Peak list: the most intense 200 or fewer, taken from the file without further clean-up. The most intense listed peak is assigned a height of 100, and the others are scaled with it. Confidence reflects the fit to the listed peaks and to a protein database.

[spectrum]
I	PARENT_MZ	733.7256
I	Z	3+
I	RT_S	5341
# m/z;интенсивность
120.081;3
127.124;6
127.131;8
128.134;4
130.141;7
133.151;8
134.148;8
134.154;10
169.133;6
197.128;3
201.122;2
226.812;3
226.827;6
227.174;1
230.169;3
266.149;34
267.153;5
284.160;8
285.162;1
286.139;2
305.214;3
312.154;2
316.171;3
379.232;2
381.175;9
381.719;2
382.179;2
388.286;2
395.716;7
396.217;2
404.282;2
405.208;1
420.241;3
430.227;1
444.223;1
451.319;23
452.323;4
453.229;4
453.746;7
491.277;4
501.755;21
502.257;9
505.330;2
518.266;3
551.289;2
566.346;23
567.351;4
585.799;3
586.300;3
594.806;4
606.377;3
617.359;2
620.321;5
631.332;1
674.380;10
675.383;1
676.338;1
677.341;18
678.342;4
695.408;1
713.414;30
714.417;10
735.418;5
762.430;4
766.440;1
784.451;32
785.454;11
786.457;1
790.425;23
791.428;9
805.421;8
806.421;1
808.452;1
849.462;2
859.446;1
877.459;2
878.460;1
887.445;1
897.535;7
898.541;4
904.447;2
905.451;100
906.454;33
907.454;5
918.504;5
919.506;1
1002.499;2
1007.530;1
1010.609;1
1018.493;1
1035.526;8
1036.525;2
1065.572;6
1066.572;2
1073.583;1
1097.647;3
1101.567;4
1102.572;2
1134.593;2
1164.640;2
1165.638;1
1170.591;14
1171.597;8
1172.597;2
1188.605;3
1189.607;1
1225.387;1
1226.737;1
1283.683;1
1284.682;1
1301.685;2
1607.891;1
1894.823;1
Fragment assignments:
405.21: y(3) +TER
617.36: y(5) +LV
674.38: y(6) +G
805.42: y(7) +M
918.50: y(8) +L
1065.57: y(9) +F
1164.64: y(10) +V
404.28: b(1) +(tmtpro)-V
505.33: b(2) +T
606.38: b(3) +T
735.42: b(4) +E
849.46: b(5) +N
1035.53: b(7) +GE
1134.59: b(8) +V
1018.49: b(7)-NH3
1007.53: a(7)
120.08: imm F
305.21: intact tag
127.12: tag reporter
127.13: tag reporter
128.13: tag reporter
130.14: tag reporter
133.15: tag reporter
134.15: tag reporter
134.15: tag reporter
675.38: y(6) M+1
806.42: y(7) M+1
919.51: y(8) M+1
1036.53: b(7) M+1
1066.57: y(9) M+1
1165.64: y(10) M+1
Best candidate: (tmtpro)-VTTENGEVFLMGLVTER (highly likely, 90%)
Mods: a TMTpro tag on the N-terminus | Elemental formula: C90[13C]7H160N22[15N]2O31S | Calculated monoisotopic mass: 2198.1578 Da | Precursor error: -1.3 ppm | Backbone bonds with an ion: 12 of 16 | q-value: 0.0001 | Neutral mass: 2198.155 Da

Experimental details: Peptides were generated by digestion with trypsin. Spectra were acquired on Orbitrap Fusion Lumos.